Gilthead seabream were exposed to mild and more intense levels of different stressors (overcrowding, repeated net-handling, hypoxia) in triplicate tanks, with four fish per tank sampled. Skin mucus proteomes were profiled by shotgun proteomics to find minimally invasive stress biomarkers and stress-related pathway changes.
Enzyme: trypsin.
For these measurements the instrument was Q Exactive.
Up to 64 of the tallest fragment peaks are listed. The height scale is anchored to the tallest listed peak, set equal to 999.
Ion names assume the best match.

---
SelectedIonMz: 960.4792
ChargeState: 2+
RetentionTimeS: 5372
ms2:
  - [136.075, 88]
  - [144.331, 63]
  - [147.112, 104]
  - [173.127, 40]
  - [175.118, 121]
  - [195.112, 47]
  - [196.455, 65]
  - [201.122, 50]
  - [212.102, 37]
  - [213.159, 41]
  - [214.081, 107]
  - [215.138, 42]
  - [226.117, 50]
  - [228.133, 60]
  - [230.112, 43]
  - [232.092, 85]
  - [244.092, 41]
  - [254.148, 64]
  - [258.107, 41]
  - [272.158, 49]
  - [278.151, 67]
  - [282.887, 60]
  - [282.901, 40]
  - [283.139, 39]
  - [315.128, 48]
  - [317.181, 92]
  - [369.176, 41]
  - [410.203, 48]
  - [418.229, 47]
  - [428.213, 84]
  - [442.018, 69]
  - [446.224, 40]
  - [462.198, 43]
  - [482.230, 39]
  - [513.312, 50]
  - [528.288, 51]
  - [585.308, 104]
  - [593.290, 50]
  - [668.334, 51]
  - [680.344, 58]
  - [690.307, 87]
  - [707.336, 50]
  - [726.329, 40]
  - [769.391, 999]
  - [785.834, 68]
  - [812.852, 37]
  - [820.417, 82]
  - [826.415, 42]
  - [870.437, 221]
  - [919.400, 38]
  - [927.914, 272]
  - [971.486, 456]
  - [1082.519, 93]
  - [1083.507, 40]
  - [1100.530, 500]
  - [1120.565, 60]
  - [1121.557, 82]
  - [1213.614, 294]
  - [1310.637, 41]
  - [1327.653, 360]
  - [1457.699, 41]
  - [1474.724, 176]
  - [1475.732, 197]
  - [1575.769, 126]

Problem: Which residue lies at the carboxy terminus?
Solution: R (arginine).

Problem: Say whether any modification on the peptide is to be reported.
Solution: Negative.

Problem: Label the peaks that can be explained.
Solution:
m/z 175.118: y1
m/z 528.288: y4
m/z 585.308: y5
m/z 769.391: y7
m/z 870.437: y8
m/z 971.486: y9
m/z 1100.530: y10
m/z 1213.614: y11
m/z 1327.653: y12
m/z 1474.724: y13
m/z 1575.769: y14
m/z 232.092: b3
m/z 446.224: b5
m/z 593.290: b6
m/z 707.336: b7
m/z 820.417: b8
m/z 1082.519: y10-H2O
m/z 1083.507: y10-NH3
m/z 1310.637: y12-NH3
m/z 1457.699: y13-NH3
m/z 214.081: b3-H2O
m/z 428.213: b5-H2O
m/z 690.307: b7-NH3
m/z 418.229: a5
m/z 215.138: internal LT
m/z 226.117: internal PQ
m/z 228.133: internal NL
m/z 254.148: internal GLT-H2O
m/z 272.158: internal GLT
m/z 283.139: internal GPQ
m/z 1475.732: y13 isotope

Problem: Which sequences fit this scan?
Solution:
1) SSGLTFNLETTPSGPQQR (99%)

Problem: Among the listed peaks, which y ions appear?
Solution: y1, y4, y5, y7, y8, y9, y10, y11, y12, y13 and y14.

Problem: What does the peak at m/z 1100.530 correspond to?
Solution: m/z 1100.530 is y10: the last 10 residues (ETTPSGPQQR), charge 1+.